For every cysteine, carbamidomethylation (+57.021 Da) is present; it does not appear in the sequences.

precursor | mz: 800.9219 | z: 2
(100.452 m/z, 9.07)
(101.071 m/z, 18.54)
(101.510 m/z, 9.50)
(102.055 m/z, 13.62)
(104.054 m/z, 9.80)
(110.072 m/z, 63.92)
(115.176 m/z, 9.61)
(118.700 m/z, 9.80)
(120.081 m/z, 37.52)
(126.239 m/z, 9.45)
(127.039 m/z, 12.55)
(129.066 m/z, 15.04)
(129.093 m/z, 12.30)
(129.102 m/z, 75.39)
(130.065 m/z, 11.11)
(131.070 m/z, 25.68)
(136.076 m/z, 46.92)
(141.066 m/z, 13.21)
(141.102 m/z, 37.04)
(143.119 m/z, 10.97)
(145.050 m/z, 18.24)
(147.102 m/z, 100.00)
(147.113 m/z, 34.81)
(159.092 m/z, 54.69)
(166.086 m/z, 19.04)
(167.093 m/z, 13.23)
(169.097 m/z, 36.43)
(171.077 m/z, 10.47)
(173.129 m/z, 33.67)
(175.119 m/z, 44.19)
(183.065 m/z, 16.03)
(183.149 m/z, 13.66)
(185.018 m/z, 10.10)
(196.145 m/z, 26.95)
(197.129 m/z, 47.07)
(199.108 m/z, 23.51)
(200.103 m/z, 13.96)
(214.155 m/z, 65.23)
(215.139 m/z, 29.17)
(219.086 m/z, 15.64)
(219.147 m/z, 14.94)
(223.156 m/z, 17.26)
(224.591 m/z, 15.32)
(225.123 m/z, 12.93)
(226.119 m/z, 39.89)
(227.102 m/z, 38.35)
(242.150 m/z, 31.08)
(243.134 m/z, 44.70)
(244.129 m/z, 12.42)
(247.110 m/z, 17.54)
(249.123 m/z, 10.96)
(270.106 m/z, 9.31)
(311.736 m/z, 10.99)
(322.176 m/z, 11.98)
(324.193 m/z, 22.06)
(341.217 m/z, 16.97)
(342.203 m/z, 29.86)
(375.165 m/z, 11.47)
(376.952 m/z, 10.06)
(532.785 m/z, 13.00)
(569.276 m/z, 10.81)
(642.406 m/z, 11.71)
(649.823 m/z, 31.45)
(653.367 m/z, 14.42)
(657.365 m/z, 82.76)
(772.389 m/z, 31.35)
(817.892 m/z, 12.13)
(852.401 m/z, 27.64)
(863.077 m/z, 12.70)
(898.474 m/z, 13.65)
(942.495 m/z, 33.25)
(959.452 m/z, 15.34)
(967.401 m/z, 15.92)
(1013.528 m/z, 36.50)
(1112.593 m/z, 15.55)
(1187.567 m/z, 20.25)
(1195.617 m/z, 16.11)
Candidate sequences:
  ELVVM(+15.99)AGLDPAAAATR | 0.90
Error: +0.1 ppm | Explained intensity: 26% | Cleavages seen: 7 of 15 | Neutral mass: 1599.829 Da | Order not fixed by the main ion series: E1-L2, V4-M5, G7-L8, P10-T15
Annotation: 657.365 -> y7, 243.134 -> b2, 175.119 -> y1, 226.119 -> internal-AAT-H2O, 1013.528 -> y11, 942.495 -> y10, 772.389 -> y8, 242.150 -> internal-AGL, 342.203 -> b3, 215.139 -> a2, 324.193 -> b3-H2O, 102.055 -> a1, 225.123 -> b2-H2O, 244.129 -> internal-AAT, 375.165 -> internal-VM(+15.99)AG, 104.054 -> Imm-M

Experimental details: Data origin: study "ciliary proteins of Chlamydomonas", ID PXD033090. The sample originates from Chlamydomonas reinhardtii. Sample conditions: strain: 21gr (CC-1690, mt+); genotype: wild type; material: cilia. The proteins had been digested by trypsin. MS/MS on Q Exactive HF, fragmentation by HCD.